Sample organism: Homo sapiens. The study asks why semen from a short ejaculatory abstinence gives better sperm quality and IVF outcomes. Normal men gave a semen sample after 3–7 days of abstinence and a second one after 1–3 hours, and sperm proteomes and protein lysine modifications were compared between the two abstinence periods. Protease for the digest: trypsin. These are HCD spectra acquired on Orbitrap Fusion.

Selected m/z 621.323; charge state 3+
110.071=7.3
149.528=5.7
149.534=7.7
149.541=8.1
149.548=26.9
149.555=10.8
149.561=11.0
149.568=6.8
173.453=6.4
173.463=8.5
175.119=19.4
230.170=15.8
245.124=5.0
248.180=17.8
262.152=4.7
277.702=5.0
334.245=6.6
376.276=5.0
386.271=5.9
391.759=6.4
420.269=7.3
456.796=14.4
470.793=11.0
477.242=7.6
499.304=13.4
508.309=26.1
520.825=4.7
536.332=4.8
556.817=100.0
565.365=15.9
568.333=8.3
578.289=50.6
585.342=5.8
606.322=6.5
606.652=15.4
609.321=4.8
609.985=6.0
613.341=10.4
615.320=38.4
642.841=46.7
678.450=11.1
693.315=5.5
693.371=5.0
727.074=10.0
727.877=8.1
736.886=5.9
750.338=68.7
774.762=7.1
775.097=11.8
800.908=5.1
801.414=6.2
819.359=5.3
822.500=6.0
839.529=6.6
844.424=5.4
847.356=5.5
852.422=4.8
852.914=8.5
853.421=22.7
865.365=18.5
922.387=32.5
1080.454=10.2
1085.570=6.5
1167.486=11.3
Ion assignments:
* 175.119 = y(1) +R
* 262.152 = y(2) +S
* 477.242 = y(4) +SQ
* 578.289 = y(5) +T
* 693.315 = y(6) +D
* 750.338 = y(7) +G
* 865.365 = y(8) +N(+0.98)
* 922.387 = y(9) +G
* 1080.454 = y(11) +GT
* 1167.486 = y(12) +S
* 386.271 = b(1) +(+229.16)-R
* 391.759 = b(5)^2
* 839.529 = b(6) +G
* 420.269 = b(6)^2
* 470.793 = b(7)^2 +T
* 499.304 = b(8)^2 +G
* 556.817 = b(9)^2 +N(+0.98)
* 642.841 = b(11)^2 +GD
* 693.371 = b(12)^2 +T
* 736.886 = b(13)^2 +S
* 800.908 = b(14)^2 +Q
* 844.424 = b(15)^2 +S
* 245.124 = y(2)-NH3
* 847.356 = y(8)-H2O
* 565.365 = b(3)-NH3
* 678.450 = b(4)-NH3
* 822.500 = b(6)-NH3
* 727.877 = b(13)-H2O^2
* 615.320 = precursor-H2O^3
* 230.170 = intact tag
* 801.414 = b(14)^2+i
Sequence: (+229.16)-RPVLSGTGN(+0.98)GDTSQSR
Posterior probability: 99%
Chemical formula: C72[13C]4H129N24[15N]O29 | Theoretical neutral mass: 1860.9493 Da | Intensity explained: 64% | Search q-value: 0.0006 | Source protein: Probable ATP-dependent RNA helicase DDX4 (DDX4, Q9NQI0) | Location: 186-201 | Species: Homo sapiens